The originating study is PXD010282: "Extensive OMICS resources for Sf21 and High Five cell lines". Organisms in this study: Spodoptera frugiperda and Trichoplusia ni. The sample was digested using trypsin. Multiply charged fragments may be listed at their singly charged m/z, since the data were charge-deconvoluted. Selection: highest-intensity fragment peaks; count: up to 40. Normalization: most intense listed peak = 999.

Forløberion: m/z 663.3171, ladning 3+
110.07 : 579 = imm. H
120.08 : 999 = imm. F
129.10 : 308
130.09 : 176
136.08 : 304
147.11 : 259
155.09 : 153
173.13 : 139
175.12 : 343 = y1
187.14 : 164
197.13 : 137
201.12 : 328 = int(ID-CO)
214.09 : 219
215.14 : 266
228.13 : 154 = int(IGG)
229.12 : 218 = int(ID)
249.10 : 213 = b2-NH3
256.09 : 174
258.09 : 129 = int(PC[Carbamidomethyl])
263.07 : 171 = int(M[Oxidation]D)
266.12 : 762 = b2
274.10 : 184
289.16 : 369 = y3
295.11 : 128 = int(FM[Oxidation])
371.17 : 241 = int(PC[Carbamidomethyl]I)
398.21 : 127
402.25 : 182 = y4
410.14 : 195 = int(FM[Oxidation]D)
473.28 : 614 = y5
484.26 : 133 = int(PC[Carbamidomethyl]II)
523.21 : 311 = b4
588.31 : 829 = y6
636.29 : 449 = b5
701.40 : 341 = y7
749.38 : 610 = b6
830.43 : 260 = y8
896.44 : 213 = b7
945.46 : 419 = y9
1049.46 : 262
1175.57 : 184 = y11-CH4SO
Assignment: HQPC[Carbamidomethyl]IIFM[Oxidation]DEIDAIGGR
Posterior probability: 99%
Error: +0.2 ppm
Bonds covered: 13 of 16
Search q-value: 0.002
Specificity: one end was not made by the enzyme
Order not shown by the fragments: H1-Q2, P3-C4